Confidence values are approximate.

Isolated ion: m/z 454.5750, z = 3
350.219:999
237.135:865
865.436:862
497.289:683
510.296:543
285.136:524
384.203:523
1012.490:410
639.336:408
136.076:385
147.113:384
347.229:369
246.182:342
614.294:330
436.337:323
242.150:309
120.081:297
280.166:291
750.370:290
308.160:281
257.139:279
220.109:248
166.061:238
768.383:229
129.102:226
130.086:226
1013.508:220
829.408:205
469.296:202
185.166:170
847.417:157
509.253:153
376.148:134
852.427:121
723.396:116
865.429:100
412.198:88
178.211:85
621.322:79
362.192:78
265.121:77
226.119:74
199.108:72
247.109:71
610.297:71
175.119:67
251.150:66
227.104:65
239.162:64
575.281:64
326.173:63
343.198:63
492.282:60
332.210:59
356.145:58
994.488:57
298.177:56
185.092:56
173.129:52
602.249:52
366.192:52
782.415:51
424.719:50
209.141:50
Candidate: IVHFPEEYTVK
P(correct): 0.99
Error: +0.3 ppm | Bond coverage: 9 of 10 | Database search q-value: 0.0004 | Organism: Trichoplusia ni
Peak labels: 350.219 -> b3; 237.135 -> int(VH); 497.289 -> b4; 510.296 -> y4; 285.136 -> int(HF); 384.203 -> int(VHF); 1012.490 -> y8; 639.336 -> y5; 136.076 -> immonium Y; 147.113 -> y1; 347.229 -> y3; 246.182 -> y2; 120.081 -> immonium F; 750.370 -> y6-H2O; 257.139 -> int(HF-CO); 768.383 -> y6; 129.102 -> y1-H2O; 130.086 -> y1-NH3; 469.296 -> a4; 185.166 -> a2; 847.417 -> y7-H2O; 852.427 -> b7; 723.396 -> b6; 865.429 -> y7; 621.322 -> y5-H2O; 362.192 -> b6++; 265.121 -> int(YT); 199.108 -> int(PE-CO); 247.109 -> int(YT-H2O); 227.104 -> int(PE); 575.281 -> y9++; 492.282 -> y4-H2O; 332.210 -> b3-H2O; 356.145 -> int(PEE); 994.488 -> y8-H2O; 209.141 -> int(VH-CO)

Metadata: Species listed for the study: Spodoptera frugiperda and Trichoplusia ni. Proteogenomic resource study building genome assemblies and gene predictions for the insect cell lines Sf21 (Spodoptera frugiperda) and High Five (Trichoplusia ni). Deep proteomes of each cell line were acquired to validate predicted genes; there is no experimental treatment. The digest was prepared with trypsin. Fragment peaks have been charge-reduced to 1+ wherever their charge could be determined.